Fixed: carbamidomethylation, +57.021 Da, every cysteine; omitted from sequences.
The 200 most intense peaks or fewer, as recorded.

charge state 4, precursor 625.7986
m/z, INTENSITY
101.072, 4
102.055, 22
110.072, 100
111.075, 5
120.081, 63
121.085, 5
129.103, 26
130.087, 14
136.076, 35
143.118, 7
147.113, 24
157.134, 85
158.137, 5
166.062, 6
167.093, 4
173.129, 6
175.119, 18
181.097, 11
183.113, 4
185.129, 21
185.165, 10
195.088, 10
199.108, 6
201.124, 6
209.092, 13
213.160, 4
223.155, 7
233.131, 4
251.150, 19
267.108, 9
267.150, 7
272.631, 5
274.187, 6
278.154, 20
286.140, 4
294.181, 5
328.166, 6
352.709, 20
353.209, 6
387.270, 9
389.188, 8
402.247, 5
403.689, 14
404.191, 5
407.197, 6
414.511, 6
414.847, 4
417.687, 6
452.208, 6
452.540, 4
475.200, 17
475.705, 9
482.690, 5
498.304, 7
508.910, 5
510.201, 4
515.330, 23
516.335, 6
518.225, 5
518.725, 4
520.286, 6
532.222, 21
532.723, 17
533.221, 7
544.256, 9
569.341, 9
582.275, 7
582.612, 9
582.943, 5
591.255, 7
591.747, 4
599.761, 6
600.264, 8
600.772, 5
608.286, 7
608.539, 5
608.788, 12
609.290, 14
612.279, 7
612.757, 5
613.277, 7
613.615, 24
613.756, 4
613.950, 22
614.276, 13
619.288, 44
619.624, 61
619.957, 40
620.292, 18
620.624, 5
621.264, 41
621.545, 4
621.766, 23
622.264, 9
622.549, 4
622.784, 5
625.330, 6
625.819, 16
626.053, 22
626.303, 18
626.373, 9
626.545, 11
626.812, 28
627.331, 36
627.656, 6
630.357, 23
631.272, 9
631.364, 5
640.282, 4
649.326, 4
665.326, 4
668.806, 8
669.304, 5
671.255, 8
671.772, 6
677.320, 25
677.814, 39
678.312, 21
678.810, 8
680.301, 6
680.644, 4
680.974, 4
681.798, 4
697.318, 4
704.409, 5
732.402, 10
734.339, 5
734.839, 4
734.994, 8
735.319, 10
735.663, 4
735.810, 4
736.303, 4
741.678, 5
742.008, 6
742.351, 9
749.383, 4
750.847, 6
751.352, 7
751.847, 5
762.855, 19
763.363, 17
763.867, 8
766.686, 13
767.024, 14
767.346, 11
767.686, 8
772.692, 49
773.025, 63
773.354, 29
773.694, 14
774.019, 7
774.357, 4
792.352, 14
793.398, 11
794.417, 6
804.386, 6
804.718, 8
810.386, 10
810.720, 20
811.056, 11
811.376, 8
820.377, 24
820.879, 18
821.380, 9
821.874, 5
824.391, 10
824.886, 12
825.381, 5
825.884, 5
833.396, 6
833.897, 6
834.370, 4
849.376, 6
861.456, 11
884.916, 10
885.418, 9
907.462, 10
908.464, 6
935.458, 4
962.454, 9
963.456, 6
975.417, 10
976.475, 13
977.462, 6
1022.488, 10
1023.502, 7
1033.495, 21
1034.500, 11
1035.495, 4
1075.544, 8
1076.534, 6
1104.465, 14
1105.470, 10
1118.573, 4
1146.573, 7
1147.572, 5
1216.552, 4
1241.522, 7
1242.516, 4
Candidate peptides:
1. ALIRDYEDGILHENETSHEMK [0.99]
Theoretical neutral mass: 2499.1700 Da
Ion assignments:
m/z 110.072: imm. H
m/z 157.134: a2
m/z 773.025: y19^3 iso1
m/z 772.692: y19^3
m/z 621.264: y10^2
m/z 677.814: y11^2
m/z 136.076: imm. Y
m/z 773.354: y19^3 iso2
m/z 129.103: y1-18
m/z 820.377: y14^2
m/z 147.113: y1
m/z 621.766: y10^2 iso1
m/z 102.055: imm. E
m/z 678.312: y11^2 iso1
m/z 185.129: b2
m/z 1033.495: b9
m/z 278.154: y2
m/z 810.720: y20^3 iso1
m/z 251.150: int. LH
m/z 762.855: y13^2
m/z 820.879: y14^2 iso1
m/z 763.363: y13^2 iso1
m/z 130.087: y1-17
m/z 1104.465: y9
m/z 773.694: y19^3 iso3
m/z 976.475: b8
m/z 811.056: y20^3 iso2
m/z 861.456: b7
m/z 1034.500: b9 iso1
m/z 975.417: y8
m/z 810.386: y20^3
m/z 1105.470: y9 iso1
m/z 732.402: b6
m/z 622.264: y10^2 iso2
m/z 569.341: b5
m/z 821.380: y14^2 iso2
m/z 267.108: int. HE
m/z 544.256: y4
m/z 678.810: y11^2 iso2
m/z 811.376: y14-18^2
m/z 763.867: y13^2 iso2
m/z 668.806: y11-18^2
m/z 734.994: y18^3
m/z 389.188: y3-18
m/z 1146.573: b10
m/z 1241.522: y10
m/z 613.277: y5-18
m/z 498.304: int. LIRD
m/z 223.155: int. LH-28
m/z 407.197: y3
m/z 742.008: b19^3 iso1
m/z 452.208: y11^3
m/z 414.511: y10^3
m/z 1147.572: b10 iso1
m/z 669.304: y11-18^2 iso1
m/z 508.910: y13^3
m/z 704.409: a6
m/z 158.137: a2 iso1
m/z 741.678: b19^3
m/z 612.757: y10-17^2
m/z 272.631: y4^2
m/z 111.075: imm. H iso1
m/z 621.545: precursor-17^4
m/z 286.140: int. DGI
m/z 935.458: b16^2
m/z 414.847: y10^3 iso1
m/z 452.540: y11^3 iso1
m/z 1035.495: b9 iso2
m/z 1242.516: y10 iso1

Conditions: Species sampled: Homo sapiens. Note that fragmentation was by HCD.